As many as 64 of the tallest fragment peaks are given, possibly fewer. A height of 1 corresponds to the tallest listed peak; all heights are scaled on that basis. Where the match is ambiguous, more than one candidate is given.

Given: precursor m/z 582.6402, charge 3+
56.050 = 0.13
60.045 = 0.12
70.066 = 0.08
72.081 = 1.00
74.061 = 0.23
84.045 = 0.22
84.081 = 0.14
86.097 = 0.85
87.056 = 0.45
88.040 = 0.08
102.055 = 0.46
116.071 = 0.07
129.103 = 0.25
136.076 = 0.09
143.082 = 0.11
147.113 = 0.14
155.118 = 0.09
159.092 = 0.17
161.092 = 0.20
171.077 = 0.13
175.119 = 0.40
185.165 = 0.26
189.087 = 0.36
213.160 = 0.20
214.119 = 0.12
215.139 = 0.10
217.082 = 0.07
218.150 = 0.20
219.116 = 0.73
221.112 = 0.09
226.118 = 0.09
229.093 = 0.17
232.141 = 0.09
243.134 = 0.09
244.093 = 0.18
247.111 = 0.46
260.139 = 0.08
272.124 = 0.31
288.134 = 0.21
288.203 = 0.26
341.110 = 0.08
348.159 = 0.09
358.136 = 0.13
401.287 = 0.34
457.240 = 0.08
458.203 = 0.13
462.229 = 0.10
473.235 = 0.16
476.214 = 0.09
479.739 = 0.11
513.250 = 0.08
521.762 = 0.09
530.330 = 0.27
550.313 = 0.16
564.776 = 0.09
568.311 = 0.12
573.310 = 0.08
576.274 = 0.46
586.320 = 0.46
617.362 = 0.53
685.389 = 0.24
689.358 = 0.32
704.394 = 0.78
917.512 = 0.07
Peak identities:
| m/z | ion |
|---|---|
| 175.119 | y1 |
| 288.203 | y2 |
| 401.287 | y3 |
| 530.330 | y4 |
| 617.362 | y5 |
| 704.394 | y6 |
| 473.235 | b4 |
| 586.320 | b5 |
| 685.389 | b6 |
| 457.240 | b8^2 |
| 521.762 | b9^2 |
| 568.311 | b5-H2O |
| 513.250 | b9-NH3^2 |
| 358.136 | NNE internal |
| 60.045 | imm S |
| 72.081 | imm V |
| 74.061 | imm T |
| 84.045 | imm E-H2O |
| 84.081 | imm K-NH3 |
| 86.097 | imm L/I |
| 87.056 | imm N |
| 102.055 | imm E |
Plausible peptides:
  KENTIVNNESSEIIR (0.99)
Formula: C72H124N22O28 | Theoretical neutral mass: 1744.8955 Da | Share of listed intensity explained: 51% | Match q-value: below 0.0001 | From protein: Glutathione S-transferase omega-like 2 (CNAG_01893, J9VZJ8) | Species: Cryptococcus neoformans | Neutral mass: 1744.899 Da
Probably mixed in: STTWINTEGR [z=2] - b2 189.087, y2 232.141, y4 462.229, b4 476.214, y5 576.274, y6 689.358

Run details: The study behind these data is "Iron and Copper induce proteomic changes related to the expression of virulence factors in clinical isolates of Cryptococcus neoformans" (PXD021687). Sample organism: Cryptococcus neoformans VNI. Conditions of this sample: strain: clinical isolate 2807 (VNI); material: cytoplasmic protein extract of yeast cells; medium: minimal medium. The protein sample was treated with trypsin for digestion. Data were collected on Q Exactive HF.